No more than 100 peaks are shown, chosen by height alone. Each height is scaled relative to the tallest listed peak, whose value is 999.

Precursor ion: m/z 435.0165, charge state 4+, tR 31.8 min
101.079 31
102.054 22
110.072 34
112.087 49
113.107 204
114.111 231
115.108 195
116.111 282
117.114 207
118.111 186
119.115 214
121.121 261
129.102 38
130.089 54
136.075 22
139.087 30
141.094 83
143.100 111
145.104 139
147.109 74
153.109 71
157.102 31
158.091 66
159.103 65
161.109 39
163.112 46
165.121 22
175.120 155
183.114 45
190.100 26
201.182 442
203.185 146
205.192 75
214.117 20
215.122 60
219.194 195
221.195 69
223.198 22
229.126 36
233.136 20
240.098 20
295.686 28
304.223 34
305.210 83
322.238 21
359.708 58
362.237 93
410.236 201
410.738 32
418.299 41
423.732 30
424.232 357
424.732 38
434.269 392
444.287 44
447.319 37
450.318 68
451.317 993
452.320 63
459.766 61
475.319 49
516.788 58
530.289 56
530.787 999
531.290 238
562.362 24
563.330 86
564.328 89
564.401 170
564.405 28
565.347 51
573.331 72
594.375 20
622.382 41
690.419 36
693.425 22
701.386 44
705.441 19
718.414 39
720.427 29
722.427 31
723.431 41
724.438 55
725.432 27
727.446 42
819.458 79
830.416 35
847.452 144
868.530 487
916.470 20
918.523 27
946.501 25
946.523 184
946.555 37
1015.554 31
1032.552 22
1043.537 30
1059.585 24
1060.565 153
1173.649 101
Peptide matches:
  (itraq8)-REQEVNILK(itraq8), probability 99%
Chemical formula: C62[13C]14H133N21[15N]2O22; Calculated mass: 1736.0406 Da; Precursor mass error: -2.1 ppm; Matched intensity: 55%; Bonds covered: 6 of 8; Protein match: Myosin-9 (MYH9, P35579); Residues: 1165-1173; Organism: Homo sapiens; Neutral mass: 1736.037 Da
Ions assigned: 102.05 (immonium E); 112.09 (immonium R-NH3); 113.11 (reporter ion); 114.11 (reporter ion); 115.11 (reporter ion); 116.11 (reporter ion); 117.11 (reporter ion); 118.11 (reporter ion); 119.12 (reporter ion); 121.12 (reporter ion); 214.12 (internal-VN); 305.21 (whole tag); 359.71 (b3++); 424.23 (b4++); 424.73 (b4++ isotope); 451.32 (y1+); 452.32 (y1+ isotope); 530.79 (b6++); 531.29 (b6++ isotope); 562.36 (a2+); 564.40 (y2+); 565.35 (y7-H2O++); 573.33 (b2-NH3+); 690.42 (a3+); 701.39 (b3-NH3+); 718.41 (b3+); 819.46 (a4+); 847.45 (b4+); 918.52 (a5+); 946.52 (b5+); 1043.54 (b6-NH3+); 1060.57 (b6+); 1173.65 (b7+)

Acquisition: The material is from Homo sapiens. The sample: strain: Calu-3; material: cells. The proteins were cleaved with trypsin. The instrument in this experiment was TripleTOF 5600.